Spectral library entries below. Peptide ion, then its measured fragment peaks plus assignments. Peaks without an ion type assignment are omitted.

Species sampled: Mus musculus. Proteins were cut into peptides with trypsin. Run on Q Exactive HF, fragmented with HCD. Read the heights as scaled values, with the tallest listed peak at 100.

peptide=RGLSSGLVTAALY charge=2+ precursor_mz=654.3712
- m_z 1126.660 | relInt 8 | ann b12
- m_z 1098.665 | relInt 6 | ann a12
- m_z 1013.575 | relInt 100 | ann b11
- m_z 985.581 | relInt 32 | ann a11
- m_z 942.540 | relInt 22 | ann b10
- m_z 914.538 | relInt 6 | ann a10
- m_z 871.504 | relInt 14 | ann b9
- m_z 853.491 | relInt 20 | ann b9-H2O
- m_z 770.453 | relInt 29 | ann b8
- m_z 742.460 | relInt 8 | ann a8
- m_z 671.383 | relInt 29 | ann b7
- m_z 558.300 | relInt 5 | ann b6
- m_z 462.767 | relInt 73 | ann b10-H2O 2+
- m_z 436.254 | relInt 28 | ann b9 2+
- m_z 427.249 | relInt 72 | ann b9-H2O 2+
- m_z 385.730 | relInt 11 | ann b8 2+
- m_z 336.196 | relInt 6 | ann b7 2+
- m_z 295.166 | relInt 21 | ann y2
- m_z 244.129 | relInt 7 | ann int. TAA
- m_z 201.124 | relInt 7 | ann int. LS
- m_z 185.129 | relInt 6 | ann int. AL
- m_z 182.081 | relInt 15 | ann y1
- m_z 173.128 | relInt 7 | ann int. LS-CO
- m_z 173.092 | relInt 6 | ann int. TA
- m_z 157.134 | relInt 7 | ann int. AL-CO
ID confidence: 0.99

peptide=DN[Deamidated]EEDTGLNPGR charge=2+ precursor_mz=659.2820
- m_z 958.460 | relInt 100 | ann y9
- m_z 940.453 | relInt 14 | ann y9-H2O
- m_z 829.418 | relInt 62 | ann y8
- m_z 714.390 | relInt 84 | ann y7
- m_z 613.342 | relInt 66 | ann y6
- m_z 556.322 | relInt 12 | ann y5
- m_z 489.147 | relInt 12 | ann b4
- m_z 443.236 | relInt 44 | ann y4
- m_z 374.121 | relInt 9 | ann int. N[Deamidated]EE
- m_z 360.103 | relInt 27 | ann b3
- m_z 342.093 | relInt 13 | ann b3-H2O
- m_z 332.109 | relInt 22 | ann a3
- m_z 329.194 | relInt 72 | ann y3
- m_z 245.077 | relInt 17 | ann int. N[Deamidated]E
- m_z 231.061 | relInt 43 | ann b2
- m_z 217.082 | relInt 9 | ann int. DT
- m_z 175.119 | relInt 12 | ann y1
ID confidence: 0.98